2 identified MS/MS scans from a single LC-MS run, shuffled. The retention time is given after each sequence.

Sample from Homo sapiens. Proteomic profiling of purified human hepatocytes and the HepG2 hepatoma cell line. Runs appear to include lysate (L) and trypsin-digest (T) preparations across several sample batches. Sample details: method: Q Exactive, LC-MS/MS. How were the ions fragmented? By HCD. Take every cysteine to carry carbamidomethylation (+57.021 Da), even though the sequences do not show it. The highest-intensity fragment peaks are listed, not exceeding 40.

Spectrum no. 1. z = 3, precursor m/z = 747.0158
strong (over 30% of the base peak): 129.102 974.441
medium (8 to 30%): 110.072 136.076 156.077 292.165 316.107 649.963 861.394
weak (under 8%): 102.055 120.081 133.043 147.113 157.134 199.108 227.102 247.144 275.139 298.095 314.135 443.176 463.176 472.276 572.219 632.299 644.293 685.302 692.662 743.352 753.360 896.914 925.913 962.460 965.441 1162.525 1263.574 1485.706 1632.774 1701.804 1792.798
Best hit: YKPESEELTAERITEFCH (0.99)
Identified fragments: 156.077 = y1 | 316.107 = y2 | 463.176 = y3 | 962.460 = y7 | 1162.525 = y9 | 1263.574 = y10 | 632.299 = y10²⁺ | 753.360 = y12²⁺ | 861.394 = y14²⁺ | 925.913 = y15²⁺ | 974.441 = y16²⁺ | 649.963 = y16³⁺ | 692.662 = y17³⁺ | 292.165 = b2 | 298.095 = y2-H2O | 965.441 = y16-H2O²⁺ | 275.139 = b2-NH3 | 199.108 = internal-PE-CO | 227.102 = internal-PE | 314.135 = internal-PES | 443.176 = internal-PESE | 572.219 = internal-PESEE | 685.302 = internal-PESEEL | 102.055 = E immonium | 110.072 = H immonium | 120.081 = F immonium | 133.043 = C(cam) immonium | 136.076 = Y immonium
Recorded at 110.2 min

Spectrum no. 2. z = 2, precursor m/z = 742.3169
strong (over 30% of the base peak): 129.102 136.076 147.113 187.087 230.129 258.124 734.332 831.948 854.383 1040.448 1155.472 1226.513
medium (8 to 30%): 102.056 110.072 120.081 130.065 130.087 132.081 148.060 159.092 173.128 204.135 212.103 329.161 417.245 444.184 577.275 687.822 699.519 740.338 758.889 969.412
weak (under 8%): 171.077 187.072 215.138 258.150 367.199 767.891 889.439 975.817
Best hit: AWADADNYCRLE (0.99)
Identified fragments: 148.060 = y1 | 417.245 = y3 | 577.275 = y4 | 740.338 = y5 | 854.383 = y6 | 969.412 = y7 | 1040.448 = y8 | 1155.472 = y9 | 1226.513 = y10 | 258.124 = b2 | 329.161 = b3 | 444.184 = b4 | 230.129 = a2 | 187.072 = internal-AD | 102.056 = E immonium | 136.076 = Y immonium | 159.092 = W immonium
Recorded at 106.4 min